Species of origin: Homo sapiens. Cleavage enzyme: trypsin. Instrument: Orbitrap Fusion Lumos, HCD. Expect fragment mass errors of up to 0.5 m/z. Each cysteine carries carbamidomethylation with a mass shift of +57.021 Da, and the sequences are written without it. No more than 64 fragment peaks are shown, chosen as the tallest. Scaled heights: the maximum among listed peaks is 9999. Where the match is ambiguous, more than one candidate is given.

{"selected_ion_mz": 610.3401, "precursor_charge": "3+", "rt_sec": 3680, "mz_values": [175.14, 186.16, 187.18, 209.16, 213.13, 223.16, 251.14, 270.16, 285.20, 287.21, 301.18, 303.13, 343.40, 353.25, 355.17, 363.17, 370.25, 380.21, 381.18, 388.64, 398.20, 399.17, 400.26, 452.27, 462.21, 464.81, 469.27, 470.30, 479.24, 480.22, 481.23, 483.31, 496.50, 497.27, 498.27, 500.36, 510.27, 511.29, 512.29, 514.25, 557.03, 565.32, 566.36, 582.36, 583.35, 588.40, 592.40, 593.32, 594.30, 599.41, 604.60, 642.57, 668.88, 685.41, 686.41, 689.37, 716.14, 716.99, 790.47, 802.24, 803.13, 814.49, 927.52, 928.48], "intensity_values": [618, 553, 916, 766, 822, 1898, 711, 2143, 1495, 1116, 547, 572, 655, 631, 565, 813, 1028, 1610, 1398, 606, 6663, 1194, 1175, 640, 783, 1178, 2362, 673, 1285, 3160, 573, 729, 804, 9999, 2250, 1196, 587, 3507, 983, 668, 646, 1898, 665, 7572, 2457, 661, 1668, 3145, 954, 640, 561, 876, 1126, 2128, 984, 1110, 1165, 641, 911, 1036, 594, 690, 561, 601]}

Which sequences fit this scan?
EPATFVEKLEPSQLLK (almost certain)

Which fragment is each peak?
187.18 [y3++], 209.16 [b2-H2O], 251.14 [y4++], 270.16 [a3], 343.40 [y6++], 483.31 [y4-H2O], 511.29 [y13+++], 588.40 [y5], 593.32 [y10++], 642.57 [y11++], 685.41 [y6], 686.41 [y6 iso1], 716.14 [y12++], 802.24 [y14++], 814.49 [y7], 927.52 [y8]

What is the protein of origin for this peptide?
Titin (TTN, Q8WZ42), residues 5224 to 5239.

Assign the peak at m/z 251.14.
Ion: y4++. m/z: 251.14. Corresponds to the last 4 residues (QLLK), charge 2+.